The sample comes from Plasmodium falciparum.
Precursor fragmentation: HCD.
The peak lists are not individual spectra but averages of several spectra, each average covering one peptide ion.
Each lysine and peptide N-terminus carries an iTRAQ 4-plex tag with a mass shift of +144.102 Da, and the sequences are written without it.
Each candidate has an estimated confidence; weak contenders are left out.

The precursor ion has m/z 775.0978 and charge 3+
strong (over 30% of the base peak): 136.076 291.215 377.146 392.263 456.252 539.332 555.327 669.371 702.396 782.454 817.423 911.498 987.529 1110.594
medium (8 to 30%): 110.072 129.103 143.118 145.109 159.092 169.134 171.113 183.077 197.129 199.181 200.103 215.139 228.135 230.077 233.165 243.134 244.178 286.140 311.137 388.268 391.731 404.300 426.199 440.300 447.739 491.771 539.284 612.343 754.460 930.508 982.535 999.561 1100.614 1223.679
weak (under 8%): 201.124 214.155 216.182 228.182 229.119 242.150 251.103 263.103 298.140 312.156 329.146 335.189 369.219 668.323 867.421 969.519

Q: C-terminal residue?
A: Lysine (K)

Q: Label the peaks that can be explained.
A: 136.076 Y immonium, 143.118 internal IG-CO, 145.109 intact tag, 169.134 internal PV-CO, 171.113 internal IG, 197.129 internal PV, 200.103 internal AQ, 201.124 internal LD-CO, 214.155 internal QL-CO, 215.139 internal LE-CO, 216.182 a(1)+, 228.135 internal NL, 229.119 internal LD, 230.077 internal DN, 242.150 internal QL, 243.134 internal LE, 244.178 b(1)+, 286.140 internal GLD, 291.215 y(1)+, 311.137 internal YF, 312.156 internal PVD, 329.146 internal VDN, 392.263 y(2)+, 426.199 internal PVDN, 440.300 b(3)+, 539.284 internal PVDNL, 539.332 y(3)+, 555.327 b(4)+, 668.323 internal PVDNLE, 669.371 b(5)+, 702.396 y(4)+, 754.460 a(6)+, 782.454 b(6)+, 817.423 y(5)+, 911.498 b(7)+, 930.508 y(6)+, 969.519 y(7)-H2O+, 982.535 b(8)+, 987.529 y(7)+, 1100.614 y(8)+, 1110.594 b(9)+, 1223.679 b(10)+

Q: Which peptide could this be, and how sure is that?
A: VPVDNLEAQLIGLDYFTK [99%]

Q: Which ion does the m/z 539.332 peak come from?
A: The annotation at m/z 539.332 is y(3)+, which stands for the last 3 residues (FTK), charge 1+.

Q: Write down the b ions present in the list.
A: b1, b3, b4, b5, b6, b7, b8, b9 and b10.

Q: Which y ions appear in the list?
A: y1, y2, y3, y4, y5, y6, y7 and y8.